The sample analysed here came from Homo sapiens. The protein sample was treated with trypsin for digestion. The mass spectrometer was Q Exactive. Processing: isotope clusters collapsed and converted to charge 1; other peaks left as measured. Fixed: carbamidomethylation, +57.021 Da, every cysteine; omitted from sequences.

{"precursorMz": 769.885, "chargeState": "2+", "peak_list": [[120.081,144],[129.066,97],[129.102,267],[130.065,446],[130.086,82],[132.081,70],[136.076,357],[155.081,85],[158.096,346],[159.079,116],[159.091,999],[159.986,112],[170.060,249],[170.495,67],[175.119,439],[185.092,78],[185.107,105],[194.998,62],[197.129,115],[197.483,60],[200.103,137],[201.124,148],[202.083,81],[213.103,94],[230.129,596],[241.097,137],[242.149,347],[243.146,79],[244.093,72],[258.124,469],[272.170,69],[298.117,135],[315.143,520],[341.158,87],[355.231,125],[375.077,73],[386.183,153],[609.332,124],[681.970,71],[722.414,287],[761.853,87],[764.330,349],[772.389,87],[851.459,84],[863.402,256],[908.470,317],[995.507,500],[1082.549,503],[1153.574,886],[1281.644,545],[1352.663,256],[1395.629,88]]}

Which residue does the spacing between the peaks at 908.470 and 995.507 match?
For a gap of 87.037, the match is serine (S), with residue mass 87.032.

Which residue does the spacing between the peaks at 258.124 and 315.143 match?
The residue mass of glycine (G) is 57.021, which matches the gap of 57.019.

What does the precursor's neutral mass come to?
Result 1537.755 Da; calc: (m/z − 1.00728) × 2.

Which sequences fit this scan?
1. WAGAASSGELSFSLR | 0.99

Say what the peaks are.
ion	m/z
y1	175.119
y5	609.332
y6	722.414
y7	851.459
y8	908.470
y9	995.507
y10	1082.549
y11	1153.574
y13	1281.644
y14	1352.663
b2	258.124
b3	315.143
b4	386.183
a2	230.129
internal AG	129.066
internal AGA	200.103
internal LS	201.124
imm. F	120.081
imm. W	159.091